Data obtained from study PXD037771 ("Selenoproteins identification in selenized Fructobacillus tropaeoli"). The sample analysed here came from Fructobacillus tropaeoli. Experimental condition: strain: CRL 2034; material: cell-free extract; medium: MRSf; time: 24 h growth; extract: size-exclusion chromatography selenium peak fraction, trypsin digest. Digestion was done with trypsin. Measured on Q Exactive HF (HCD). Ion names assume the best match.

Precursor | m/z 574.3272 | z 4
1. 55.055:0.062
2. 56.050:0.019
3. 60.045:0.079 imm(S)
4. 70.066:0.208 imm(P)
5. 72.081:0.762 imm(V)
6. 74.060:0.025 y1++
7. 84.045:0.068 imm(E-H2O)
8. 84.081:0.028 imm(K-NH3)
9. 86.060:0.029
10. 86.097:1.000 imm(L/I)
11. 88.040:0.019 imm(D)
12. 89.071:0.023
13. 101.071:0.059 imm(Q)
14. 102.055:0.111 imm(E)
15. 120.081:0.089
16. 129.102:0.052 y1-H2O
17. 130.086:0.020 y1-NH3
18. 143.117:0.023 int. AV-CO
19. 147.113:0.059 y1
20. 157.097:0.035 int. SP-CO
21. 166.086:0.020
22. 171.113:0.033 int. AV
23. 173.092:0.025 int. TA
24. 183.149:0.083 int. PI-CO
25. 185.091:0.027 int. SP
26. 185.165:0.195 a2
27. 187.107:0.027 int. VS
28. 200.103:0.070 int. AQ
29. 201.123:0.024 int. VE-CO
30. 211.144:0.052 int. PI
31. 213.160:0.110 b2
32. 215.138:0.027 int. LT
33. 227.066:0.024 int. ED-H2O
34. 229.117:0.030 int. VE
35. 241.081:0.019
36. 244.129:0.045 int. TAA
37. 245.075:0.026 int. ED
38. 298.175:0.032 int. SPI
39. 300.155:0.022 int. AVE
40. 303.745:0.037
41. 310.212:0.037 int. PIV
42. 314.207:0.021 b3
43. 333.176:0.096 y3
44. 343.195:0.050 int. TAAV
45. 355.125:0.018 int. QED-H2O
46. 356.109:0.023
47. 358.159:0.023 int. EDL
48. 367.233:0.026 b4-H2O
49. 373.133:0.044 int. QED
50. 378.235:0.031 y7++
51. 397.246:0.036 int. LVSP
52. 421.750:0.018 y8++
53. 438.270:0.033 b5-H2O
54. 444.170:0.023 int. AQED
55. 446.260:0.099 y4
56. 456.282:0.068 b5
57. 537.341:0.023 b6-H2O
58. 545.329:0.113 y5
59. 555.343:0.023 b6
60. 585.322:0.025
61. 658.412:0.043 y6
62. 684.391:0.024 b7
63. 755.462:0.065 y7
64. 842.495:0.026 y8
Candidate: VLTAAVELAQEDLVSPIVLGEK (99%)
Mods: none
Monoisotopic mass: 2293.2781 Da
Intensity explained: 93%
Bond coverage: 12 of 21
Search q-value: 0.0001
Protein match: Phosphate acetyltransferase (FTRO_0012470, A0A3F3H7Z1)
Residues: 28-49
Observed mass: 2293.280 Da
Residues whose order the peaks leave open: V1-L2, L8-V14, G20-E21